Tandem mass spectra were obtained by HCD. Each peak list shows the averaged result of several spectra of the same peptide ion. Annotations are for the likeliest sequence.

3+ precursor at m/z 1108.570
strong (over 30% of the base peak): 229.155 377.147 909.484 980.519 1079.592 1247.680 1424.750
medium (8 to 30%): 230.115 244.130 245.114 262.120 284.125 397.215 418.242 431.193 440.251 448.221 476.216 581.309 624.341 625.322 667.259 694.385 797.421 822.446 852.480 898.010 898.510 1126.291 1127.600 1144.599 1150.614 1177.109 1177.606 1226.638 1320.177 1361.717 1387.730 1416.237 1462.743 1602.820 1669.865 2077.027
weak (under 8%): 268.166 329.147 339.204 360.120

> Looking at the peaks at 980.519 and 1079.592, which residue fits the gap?
The gap comes to 99.073. The residue that fits is valine (V), residue mass 99.068.

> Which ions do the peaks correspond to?
b3 377.147 | y12 1247.680 | y25 2+ 1424.750 | y9 980.519 | y8 909.484 | y10 1079.592 | b2 262.120 | a4 448.221 | y13 1361.717 | internal-QT 230.115 | y21 2+ isotope 1177.606 | y25-NH3 2+ 1416.237 | y5 581.309 | internal-ATA 244.130 | b4 476.216 | y11 1150.614 | y22 2+ 1226.638 | y6 694.385 | b9 1127.600 | y12 2+ 624.341 | b17 2077.027 | y21 2+ 1177.109 | y7 822.446 | y4 418.242 | b3-NH3 360.120 | internal-NDV 329.147 | internal-PAVA 339.204 | internal-PAV 268.166

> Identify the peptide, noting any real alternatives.
1. FNDVPLWVRPQSFFQTNPAVASQLYATAR 0.99

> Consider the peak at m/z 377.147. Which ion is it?
m/z 377.147 is labelled b3, which refers to the first 3 residues (FND), charge 1+.

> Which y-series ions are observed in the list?
y4, y5, y6, y7, y8, y9, y10, y11, y12, y13, y21, y22 and y25.

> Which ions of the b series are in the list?
b2, b3, b4, b9 and b17.